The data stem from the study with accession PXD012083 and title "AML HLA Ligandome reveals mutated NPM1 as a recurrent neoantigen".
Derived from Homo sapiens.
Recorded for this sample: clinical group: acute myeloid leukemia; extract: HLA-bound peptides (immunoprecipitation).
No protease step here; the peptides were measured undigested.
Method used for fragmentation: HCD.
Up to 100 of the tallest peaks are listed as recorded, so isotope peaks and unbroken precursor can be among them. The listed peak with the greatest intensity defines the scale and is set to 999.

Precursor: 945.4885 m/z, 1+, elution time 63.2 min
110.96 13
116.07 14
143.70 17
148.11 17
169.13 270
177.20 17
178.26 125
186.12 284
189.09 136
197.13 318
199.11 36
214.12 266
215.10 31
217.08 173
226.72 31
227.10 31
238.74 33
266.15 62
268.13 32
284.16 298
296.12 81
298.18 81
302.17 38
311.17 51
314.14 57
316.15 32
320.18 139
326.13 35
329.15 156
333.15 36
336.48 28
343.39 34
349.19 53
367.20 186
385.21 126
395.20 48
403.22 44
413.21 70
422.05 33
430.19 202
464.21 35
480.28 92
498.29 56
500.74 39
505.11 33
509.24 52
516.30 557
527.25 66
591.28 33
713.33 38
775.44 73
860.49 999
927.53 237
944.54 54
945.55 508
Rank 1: NVDTPVSTL
Est. probability: 0.98
Alternatives: n/a
PTMs: none
Chemical formula: C40H68N10O16
Monoisotopic mass: 944.4815 Da
Mass error: -0.3 ppm
Share of listed intensity explained: 39%
Bonds covered: 5 of 8
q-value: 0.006
From protein: Leucine-rich repeat protein 1 (LRR1, Q96L50)
Position in protein: 115-123
Neutral mass: 944.481 Da
Stretches of unproven order: N1-V2, S7-L9
Assigned peaks: a_2 (186.12), b_2 (214.12), internal PVS-H2O (266.15), internal PVS (284.16), internal DTP-H2O (296.12), internal TPV (298.18), y_3-H2O (302.17), internal DTP (314.14), y_3 (320.18), b_3 (329.15), internal TPVS (385.21), internal VDTP (413.21), b_4 (430.19), y_5-H2O (498.29), b_5-H2O (509.24), y_5 (516.30), b_5 (527.25)